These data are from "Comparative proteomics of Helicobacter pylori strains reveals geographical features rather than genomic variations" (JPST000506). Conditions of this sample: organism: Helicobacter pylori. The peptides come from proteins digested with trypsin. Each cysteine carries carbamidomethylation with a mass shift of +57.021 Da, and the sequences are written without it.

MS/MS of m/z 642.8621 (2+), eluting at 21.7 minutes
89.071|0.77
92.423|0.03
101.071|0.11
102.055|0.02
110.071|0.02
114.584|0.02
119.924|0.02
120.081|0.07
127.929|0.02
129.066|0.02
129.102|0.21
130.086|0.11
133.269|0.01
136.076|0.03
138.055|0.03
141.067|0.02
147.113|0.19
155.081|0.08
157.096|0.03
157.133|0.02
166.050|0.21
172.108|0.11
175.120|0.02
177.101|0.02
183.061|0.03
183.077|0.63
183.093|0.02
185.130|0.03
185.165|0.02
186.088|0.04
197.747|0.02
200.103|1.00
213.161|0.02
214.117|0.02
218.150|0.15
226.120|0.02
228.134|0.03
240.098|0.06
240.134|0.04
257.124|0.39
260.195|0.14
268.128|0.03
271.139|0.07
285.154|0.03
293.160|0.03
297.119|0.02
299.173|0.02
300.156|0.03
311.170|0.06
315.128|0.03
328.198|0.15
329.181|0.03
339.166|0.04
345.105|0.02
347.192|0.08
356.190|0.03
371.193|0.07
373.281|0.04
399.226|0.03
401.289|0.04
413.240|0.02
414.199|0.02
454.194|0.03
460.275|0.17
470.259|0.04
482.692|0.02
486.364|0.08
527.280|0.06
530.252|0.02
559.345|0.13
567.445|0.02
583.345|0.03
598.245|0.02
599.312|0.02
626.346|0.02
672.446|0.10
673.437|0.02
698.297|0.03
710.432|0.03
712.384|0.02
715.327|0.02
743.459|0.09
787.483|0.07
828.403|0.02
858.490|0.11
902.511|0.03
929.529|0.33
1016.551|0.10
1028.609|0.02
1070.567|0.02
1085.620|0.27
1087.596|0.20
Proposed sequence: AQGVADAIVIEAK 0.99
Calculated mass: 1283.7085 Da
Precursor error: +0.9 ppm
Backbone bonds with an ion: 10 of 12
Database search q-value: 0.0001
Observed mass: 1283.710 Da
Fragment assignments: 101.071 -> imm(Q), 102.055 -> imm(E), 129.102 -> y1-H2O, 130.086 -> y1-NH3, 147.113 -> y1, 157.096 -> GV internal, 157.133 -> AI-CO internal, 172.108 -> a2, 183.077 -> b2-NH3, 185.130 -> AI internal, 185.165 -> IV-CO internal, 186.088 -> QG internal, 200.103 -> b2, 213.161 -> IV internal, 218.150 -> y2, 228.134 -> GVA internal, 240.098 -> b3-NH3, 257.124 -> b3, 285.154 -> QGV internal, 300.156 -> DAI internal, 328.198 -> a4, 329.181 -> y3-H2O, 339.166 -> b4-NH3, 347.192 -> y3, 356.190 -> b4, 371.193 -> ADAI internal, 399.226 -> DAIV internal, 413.240 -> VIEA internal, 460.275 -> y4, 559.345 -> y5, 743.459 -> y7, 858.490 -> y8, 929.529 -> y9, 1085.620 -> y11
Likely co-fragmented peptide: AQANDDSVLILK (2+), giving 260.195 -> y2, 271.139 -> b3, 373.281 -> y3, 486.364 -> y4, 1087.596 -> y10